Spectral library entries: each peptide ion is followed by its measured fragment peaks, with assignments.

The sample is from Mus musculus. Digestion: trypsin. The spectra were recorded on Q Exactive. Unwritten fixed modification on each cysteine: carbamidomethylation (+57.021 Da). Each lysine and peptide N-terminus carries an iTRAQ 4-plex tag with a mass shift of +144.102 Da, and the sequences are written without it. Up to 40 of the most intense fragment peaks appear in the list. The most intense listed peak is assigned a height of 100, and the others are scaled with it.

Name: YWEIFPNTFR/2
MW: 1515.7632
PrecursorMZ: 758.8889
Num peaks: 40
110.071 14
120.081 30 immonium F
136.076 16 immonium Y
145.108 66 whole tag
145.114 10
158.092 13 y1-NH3
159.092 21 immonium W
175.119 57 y1
212.103 23 int(PN)
280.178 21 a1
291.215 15
295.140 16 int(PNT-H2O)
305.160 13 y2-NH3
308.173 60 b1
313.151 30 int(PNT)
316.129 20 int(WE)
322.187 14 y2
350.150 14
362.251 11
423.236 12 y3
429.214 10 int(WEI)
442.208 11
460.219 17 int(FPNT)
479.193 22
494.253 18 b2
520.251 17 y4-NH3
533.320 9
595.300 15 a3
600.277 13
617.305 47 y5-NH3
623.295 82 b3
634.331 63 y5
736.380 25 b4
764.373 19 y6-NH3
781.399 56 y6
894.484 69 y7
1005.512 11 y8-H2O
1023.526 56 y8
1209.605 93 y9
1372.667 100
Match confidence: 0.99

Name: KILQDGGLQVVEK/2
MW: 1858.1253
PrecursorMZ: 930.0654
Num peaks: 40
110.071 13
136.076 16
138.055 14
145.109 36 whole tag
163.119 8
175.119 14
216.146 9
228.183 12
291.215 100 y1
292.178 8
363.215 16
378.111 10
402.248 16 y2-H2O
404.298 17
417.305 22 b1
420.259 27 y2
454.278 42
498.283 16
499.287 20
500.807 16 b7(2+)
502.396 14 a2
519.326 22 y3
526.279 22
527.281 23
530.389 19 b2
567.362 9
568.363 12
604.356 8
618.394 10 y4
621.382 17 b9(2+)
640.367 9
643.474 16 b3
715.434 12
771.534 15 b4
886.560 25 b5
973.575 10 y8
1000.604 16 b7
1085.690 8 a8
1113.689 11 b8
1241.745 11 b9
Match confidence: 0.99

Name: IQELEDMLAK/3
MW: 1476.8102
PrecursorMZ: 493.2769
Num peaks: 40
102.055 7 immonium E
104.053 15 immonium M
120.081 13
136.076 9
145.108 43 whole tag
145.114 5
159.091 4
162.134 13
175.119 12
197.128 4
219.079 5
227.066 5 int(ED-H2O)
230.198 5 a1
245.076 4 int(ED)
258.192 11 b1
274.152 5
291.215 59 y1
362.252 100 y2
371.196 5
378.246 9
386.252 17 b2
422.153 5
446.200 40
461.785 35
475.336 32 y3
487.299 6 a3
515.295 48 b3
518.307 5
545.268 38
606.378 5 y4
628.379 22 b4
658.352 23
665.376 16
715.370 7
721.405 5 y5
741.390 56
757.423 12 b5
759.404 13
778.461 21
872.447 59 b6
Match confidence: 0.99